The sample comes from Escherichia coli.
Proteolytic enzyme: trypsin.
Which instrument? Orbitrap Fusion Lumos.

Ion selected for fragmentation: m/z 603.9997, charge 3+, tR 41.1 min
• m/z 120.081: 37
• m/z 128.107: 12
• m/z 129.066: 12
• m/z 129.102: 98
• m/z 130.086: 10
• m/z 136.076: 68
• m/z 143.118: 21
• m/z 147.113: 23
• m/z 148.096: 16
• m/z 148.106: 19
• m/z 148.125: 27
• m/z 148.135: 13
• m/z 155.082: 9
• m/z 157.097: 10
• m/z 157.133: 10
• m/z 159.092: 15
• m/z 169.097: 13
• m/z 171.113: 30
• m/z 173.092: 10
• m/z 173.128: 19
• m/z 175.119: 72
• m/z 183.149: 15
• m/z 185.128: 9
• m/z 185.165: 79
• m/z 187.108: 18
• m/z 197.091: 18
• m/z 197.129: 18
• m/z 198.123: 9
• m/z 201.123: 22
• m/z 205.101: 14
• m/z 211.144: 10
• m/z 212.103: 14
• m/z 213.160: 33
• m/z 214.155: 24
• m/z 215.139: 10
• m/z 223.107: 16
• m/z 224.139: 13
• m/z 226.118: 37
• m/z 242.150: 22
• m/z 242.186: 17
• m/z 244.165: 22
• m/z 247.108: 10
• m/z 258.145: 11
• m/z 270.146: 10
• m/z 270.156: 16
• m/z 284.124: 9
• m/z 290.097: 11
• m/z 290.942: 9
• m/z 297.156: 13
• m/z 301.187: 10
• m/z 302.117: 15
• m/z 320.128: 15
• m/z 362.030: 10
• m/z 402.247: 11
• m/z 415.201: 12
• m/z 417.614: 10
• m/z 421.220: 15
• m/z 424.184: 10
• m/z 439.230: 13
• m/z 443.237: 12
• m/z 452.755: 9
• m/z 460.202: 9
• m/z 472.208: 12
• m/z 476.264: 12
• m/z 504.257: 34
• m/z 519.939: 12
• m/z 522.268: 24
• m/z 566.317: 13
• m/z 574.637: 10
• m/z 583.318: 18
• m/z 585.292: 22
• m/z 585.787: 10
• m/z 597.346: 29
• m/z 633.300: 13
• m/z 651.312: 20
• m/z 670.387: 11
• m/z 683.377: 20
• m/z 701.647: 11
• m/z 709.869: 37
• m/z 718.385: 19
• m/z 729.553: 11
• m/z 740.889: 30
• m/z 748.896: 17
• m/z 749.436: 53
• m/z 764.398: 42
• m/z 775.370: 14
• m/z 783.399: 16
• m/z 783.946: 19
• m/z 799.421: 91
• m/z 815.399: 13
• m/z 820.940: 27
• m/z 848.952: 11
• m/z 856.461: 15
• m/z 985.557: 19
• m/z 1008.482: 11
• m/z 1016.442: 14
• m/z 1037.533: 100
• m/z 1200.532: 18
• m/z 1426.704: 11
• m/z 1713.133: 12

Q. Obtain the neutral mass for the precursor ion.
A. Multiplying (m/z − 1.00728) by 3 gives a neutral mass of 1808.977 Da.

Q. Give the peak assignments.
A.
- 175.12: y1
- 472.21: y3
- 585.29: y4
- 1037.53: y8
- 583.32: y9 2+
- 683.38: y11 2+
- 748.90: y12 2+
- 799.42: y13 2+
- 848.95: y14 2+
- 213.16: b2
- 185.17: a2
- 302.12: internal TMS-H2O
- 320.13: internal TMS

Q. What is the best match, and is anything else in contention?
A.
#1 IVTMSLKPQNILC[+57.0215]HR - very high, 99%

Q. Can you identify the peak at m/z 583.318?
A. The annotation at m/z 583.318 is y9 2+, which stands for the last 9 residues (KPQNILCHR), charge 2+.